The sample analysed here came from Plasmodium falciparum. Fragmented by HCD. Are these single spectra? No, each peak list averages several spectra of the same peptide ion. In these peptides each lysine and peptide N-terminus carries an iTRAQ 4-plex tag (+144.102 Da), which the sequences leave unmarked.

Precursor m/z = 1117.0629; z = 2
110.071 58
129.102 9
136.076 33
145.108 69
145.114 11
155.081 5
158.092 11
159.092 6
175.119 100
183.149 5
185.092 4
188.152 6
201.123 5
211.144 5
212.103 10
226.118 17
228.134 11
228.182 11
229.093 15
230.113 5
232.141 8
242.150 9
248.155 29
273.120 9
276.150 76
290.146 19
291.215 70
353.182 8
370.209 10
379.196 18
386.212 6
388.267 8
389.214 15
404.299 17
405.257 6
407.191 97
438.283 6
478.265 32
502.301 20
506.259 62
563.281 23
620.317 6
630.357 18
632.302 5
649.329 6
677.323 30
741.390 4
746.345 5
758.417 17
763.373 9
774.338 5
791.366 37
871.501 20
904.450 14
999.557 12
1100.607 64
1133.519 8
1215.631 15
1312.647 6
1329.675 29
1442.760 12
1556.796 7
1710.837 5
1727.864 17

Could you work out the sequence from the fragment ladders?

The uncharged mass of the precursor at m/z 1117.0629 (2+) is 2232.111 Da.

y series, C-terminal end first, starting from the mass of water plus a proton (19.018):
y1 175.119: +156.101 = R
y2 290.146: +115.027 = D
y3 389.214: +99.068 = V
y4 502.301: +113.087 = L/I
y5 630.357: +128.056 = Q
y6 758.417: +128.060 = Q
y7 871.501: +113.084 = L/I
y8 999.557: +128.056 = Q
y9 1100.607: +101.050 = T
y10 1215.631: +115.024 = D
y11 1329.675: +114.044 = N
y12 1442.760: +113.085 = L/I
y13 1556.796: +114.036 = N
y15 1727.864: +171.068 = a gap consistent with G + N
From: last y ion; to: whole peptide (MH+); difference: 505.25 = an unassigned stretch

b series, read from the N-terminus, starting from a proton (1.007):
b1 276.150: +275.143 = M with the terminal +144.10
b2 407.191: +131.041 = M
b3 506.259: +99.068 = V
b4 563.281: +57.022 = G
b5 677.323: +114.042 = N
b6 791.366: +114.043 = N
b7 904.450: +113.084 = L/I
b9 1133.519: +229.069 = a gap consistent with D + N

MMVGNNLNDTQLQQLVDR matches; calculated mass 2232.111 Da. Telling L from I takes more than these masses.

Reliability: 0.99
Peak annotations:
175.119: y1+ +R
290.146: y2+ +D
389.214: y3+ +V
502.301: y4+ +L
630.357: y5+ +Q
758.417: y6+ +Q
871.501: y7+ +L
999.557: y8+ +Q
1100.607: y9+ +T
1215.631: y10+ +D
1329.675: y11+ +N
1442.760: y12+ +L
1556.796: y13+ +N
1727.864: y15+ +GN
276.150: b1+ +M
407.191: b2+ +M
506.259: b3+ +V
563.281: b4+ +G
677.323: b5+ +N
791.366: b6+ +N
904.450: b7+ +L
1133.519: b9+ +ND
158.092: y1-NH3+
273.120: y2-NH3+
741.390: y6-NH3+
1312.647: y11-NH3+
1710.837: y15-NH3+
774.338: b6-NH3+
248.155: a1+
379.196: a2+
478.265: a3+
649.329: a5+
763.373: a6+
212.103: internal TQ-H2O
228.134: internal NL
229.093: internal NN
230.113: internal TQ
242.150: internal QL
370.209: internal QLQ
145.108: tag ion